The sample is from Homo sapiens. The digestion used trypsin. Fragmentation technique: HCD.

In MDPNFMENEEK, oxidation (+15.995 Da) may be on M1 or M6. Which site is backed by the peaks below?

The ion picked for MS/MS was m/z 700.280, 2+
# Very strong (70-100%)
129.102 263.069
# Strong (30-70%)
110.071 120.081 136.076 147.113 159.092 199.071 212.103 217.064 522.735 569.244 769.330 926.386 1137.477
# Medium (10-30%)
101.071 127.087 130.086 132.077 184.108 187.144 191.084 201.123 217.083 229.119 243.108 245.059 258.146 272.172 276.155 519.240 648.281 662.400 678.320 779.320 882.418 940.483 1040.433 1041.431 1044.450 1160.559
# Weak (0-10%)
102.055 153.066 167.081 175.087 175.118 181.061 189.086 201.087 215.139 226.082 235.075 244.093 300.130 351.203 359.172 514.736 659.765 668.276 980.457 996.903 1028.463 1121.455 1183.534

Looking at b2 at 263.069, y7 at 926.386 and y9 at 1137.477, the match is with M1, not with M6. It sits on M1: M(ox)DPNFMENEEK.

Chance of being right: 99%
Peak annotations:
y1 147.113
y2 276.155
y4 519.240
y5 648.281
y6 779.320
y7 926.386
y8 1040.433
y9 1137.477
y9++ 569.244
b2 263.069
y1-H2O 129.102
y1-NH3 130.086
y2-H2O 258.146
b2-CH4SO 199.071
b2-H2O 245.059
a2 235.075
precursor-CH4SO++ 668.276
internal PNF 359.172
imm. E 102.055
imm. F 120.081